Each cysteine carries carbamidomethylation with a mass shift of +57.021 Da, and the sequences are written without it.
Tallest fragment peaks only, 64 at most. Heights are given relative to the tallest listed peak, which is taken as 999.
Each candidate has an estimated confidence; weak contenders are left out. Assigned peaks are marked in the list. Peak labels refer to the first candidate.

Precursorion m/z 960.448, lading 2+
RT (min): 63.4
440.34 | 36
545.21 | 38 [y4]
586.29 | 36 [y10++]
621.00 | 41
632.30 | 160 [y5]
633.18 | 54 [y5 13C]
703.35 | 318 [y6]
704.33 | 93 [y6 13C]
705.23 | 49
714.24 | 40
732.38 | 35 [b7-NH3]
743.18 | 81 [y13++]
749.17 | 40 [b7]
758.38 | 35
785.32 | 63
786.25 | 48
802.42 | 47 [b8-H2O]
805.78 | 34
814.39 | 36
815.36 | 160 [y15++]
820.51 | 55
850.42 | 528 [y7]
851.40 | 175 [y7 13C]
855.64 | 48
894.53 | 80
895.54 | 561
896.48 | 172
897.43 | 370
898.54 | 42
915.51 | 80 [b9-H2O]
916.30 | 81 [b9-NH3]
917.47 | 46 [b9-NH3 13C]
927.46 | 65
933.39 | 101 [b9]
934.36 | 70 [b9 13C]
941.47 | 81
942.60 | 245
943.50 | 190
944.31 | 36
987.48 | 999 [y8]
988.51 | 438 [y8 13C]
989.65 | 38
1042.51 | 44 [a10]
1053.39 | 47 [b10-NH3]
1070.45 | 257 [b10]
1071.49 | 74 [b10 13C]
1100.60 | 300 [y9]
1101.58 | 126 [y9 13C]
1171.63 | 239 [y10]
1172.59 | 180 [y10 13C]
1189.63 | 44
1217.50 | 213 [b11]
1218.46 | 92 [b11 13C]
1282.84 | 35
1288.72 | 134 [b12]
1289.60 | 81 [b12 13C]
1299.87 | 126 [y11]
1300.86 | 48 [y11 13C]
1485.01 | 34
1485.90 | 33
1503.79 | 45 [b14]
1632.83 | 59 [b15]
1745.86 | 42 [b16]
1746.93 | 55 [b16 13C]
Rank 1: MCGSGQQAIHFASQEIR (0.99)
PTMs: only the fixed ones
Formula: C79H126N26O26S2
Monoisotopic mass: 1918.8778 Da
Share of listed intensity explained: 70%
Bonds covered: 13 of 16
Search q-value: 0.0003
Protein match: Acetyl-CoA C-acetyltransferase (HNR31_003268, A0A7V9Z9J3)
Residues: 88-104
Observed mass: 1918.881 Da

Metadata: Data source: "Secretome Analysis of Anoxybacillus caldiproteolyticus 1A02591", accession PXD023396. Species sampled: Thermaerobacillus caldiproteolyticus. Experimental condition: strain: 1A02591; material: culture supernatant (secretome); medium: casein medium (0.3% casein, 0.2% yeast extract, artificial seawater, pH 7.5); time: 12 h growth at 55°C; extract: TCA/acetone precipitated proteins, trypsin digest; genome: JAEILW000000000. The proteins had been digested by trypsin. MS2 spectra: CID, acquired on LTQ Orbitrap Elite. MS2 resolution: low (0.5 m/z tolerance).